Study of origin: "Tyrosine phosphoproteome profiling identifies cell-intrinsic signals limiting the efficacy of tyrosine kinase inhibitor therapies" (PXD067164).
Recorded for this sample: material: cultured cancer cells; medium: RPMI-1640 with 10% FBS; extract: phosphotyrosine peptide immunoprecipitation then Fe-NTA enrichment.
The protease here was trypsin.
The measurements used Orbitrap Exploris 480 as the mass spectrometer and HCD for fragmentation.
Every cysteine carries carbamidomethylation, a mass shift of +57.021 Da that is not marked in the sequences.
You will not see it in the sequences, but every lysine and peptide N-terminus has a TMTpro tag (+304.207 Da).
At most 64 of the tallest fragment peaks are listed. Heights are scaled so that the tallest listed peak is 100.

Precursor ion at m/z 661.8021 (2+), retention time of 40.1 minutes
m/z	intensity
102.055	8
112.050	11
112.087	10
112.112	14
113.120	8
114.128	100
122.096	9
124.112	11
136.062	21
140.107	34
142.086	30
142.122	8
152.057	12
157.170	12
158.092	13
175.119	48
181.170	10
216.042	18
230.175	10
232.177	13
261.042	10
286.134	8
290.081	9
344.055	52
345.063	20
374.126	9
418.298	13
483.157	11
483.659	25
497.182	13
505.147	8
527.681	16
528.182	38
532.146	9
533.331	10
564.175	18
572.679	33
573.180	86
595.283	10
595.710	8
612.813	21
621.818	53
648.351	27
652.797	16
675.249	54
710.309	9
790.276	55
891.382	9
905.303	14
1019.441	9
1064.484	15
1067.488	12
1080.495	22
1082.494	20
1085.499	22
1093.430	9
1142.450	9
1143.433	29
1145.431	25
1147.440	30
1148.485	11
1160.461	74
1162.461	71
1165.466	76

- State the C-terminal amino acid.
  Arginine, R.

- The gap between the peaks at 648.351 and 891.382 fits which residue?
  The two peaks differ by 243.031; this matches tyrosine (Y) with phosphorylation, residue mass 243.030.

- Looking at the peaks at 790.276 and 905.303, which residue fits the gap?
  A difference of 115.027 is observed; it matches aspartate (D), residue mass 115.027.

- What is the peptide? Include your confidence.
  LDDY[+79.9663]QER
Conf.: high, 99%
Other contenders: none found

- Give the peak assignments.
  y1	175.119
y4	675.249
y5	790.276
y6	905.303
b1	418.298
b3	648.351
b4	891.382
b5	1019.441
b6	1148.485
y1-NH3	158.092
precursor-H3PO4++	612.813
precursor-H2O++	652.797
immonium E	102.055
immonium R-NH3	112.087
immonium Y(ph)	216.042

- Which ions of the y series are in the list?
  y1, y4, y5 and y6.

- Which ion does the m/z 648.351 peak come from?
  m/z 648.351 is identified as b3, representing the first 3 residues (LDD), charge 1+.

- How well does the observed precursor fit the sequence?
  The calculated m/z equals 661.8011; accordingly, the error equals +1.5 ppm.

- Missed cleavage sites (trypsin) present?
  No missed sites.